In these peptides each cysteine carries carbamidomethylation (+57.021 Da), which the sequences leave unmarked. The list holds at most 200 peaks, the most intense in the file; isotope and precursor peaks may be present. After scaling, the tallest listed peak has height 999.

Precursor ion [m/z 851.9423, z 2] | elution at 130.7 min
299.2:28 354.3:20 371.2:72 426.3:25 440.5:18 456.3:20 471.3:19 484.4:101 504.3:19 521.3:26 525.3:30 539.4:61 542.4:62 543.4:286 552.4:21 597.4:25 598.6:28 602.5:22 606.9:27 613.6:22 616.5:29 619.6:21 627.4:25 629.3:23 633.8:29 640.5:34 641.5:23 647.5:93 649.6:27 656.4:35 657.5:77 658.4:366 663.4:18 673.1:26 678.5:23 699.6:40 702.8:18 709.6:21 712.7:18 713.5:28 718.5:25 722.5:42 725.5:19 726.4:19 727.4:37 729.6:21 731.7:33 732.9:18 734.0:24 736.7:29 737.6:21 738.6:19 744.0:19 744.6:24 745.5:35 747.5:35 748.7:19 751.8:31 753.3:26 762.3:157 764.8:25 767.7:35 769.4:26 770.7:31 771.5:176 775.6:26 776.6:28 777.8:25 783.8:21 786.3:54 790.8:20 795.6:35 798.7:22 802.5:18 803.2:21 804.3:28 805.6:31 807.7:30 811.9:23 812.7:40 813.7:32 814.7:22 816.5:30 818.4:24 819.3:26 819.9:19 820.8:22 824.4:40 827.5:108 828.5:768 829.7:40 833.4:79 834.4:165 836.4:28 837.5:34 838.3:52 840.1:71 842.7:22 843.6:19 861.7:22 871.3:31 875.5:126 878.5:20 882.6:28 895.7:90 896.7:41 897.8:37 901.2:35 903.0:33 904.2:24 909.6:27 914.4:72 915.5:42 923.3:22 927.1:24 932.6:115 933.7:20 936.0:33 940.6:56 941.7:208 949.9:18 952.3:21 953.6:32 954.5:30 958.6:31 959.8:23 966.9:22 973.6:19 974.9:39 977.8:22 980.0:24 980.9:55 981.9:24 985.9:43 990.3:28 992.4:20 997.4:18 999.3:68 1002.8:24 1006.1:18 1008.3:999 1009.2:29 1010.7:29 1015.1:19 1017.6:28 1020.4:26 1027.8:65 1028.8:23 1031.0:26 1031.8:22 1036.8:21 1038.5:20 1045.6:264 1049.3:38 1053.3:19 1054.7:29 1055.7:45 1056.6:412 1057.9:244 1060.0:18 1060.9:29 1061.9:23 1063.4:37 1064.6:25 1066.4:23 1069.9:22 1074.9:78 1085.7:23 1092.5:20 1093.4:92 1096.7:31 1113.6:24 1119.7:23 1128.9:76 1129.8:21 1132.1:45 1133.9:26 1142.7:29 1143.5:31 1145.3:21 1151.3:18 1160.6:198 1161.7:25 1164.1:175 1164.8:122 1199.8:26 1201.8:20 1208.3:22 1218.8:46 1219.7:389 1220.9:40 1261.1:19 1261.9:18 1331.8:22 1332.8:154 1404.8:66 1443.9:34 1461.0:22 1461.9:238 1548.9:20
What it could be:
1) LQELYDLGIDPFGSK[+8.0142], probability 99%
Modifications: a heavy SILAC label on K15
Monoisotopic mass: 1701.8705 Da
Mass error: -0.3 ppm
Bonds covered: 10 of 14
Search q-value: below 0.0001
Measured neutral mass: 1701.870 Da
Fragment annotation:
299.2  y3 +GSK[+8.0142]
543.4  y5 +PF
658.4  y6 +D
771.5  y7 +I
828.5  y8 +G
941.7  y9 +L
1056.6  y10 +D
1219.7  y11 +Y
1332.8  y12 +L
371.2  b3 +LQE
484.4  b4 +L
647.5  b5 +Y
762.3  b6 +D
875.5  b7 +L
932.6  b8 +G
1045.6  b9 +I
1160.6  b10 +D
1404.8  b12 +PF
1548.9  b14 +GS
525.3  y5-H2O
640.5  y6-H2O
745.5  b6-NH3
1461.9  y13 or b13
933.7  b8+i
1161.7  b10+i

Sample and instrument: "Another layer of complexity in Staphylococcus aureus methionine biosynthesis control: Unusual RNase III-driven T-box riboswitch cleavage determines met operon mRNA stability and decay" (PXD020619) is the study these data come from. Species: Staphylococcus aureus subsp. aureus str. Newman. Digestion protease: trypsin. Fragmentation by CID. Expect fragment mass errors of up to 0.5 m/z.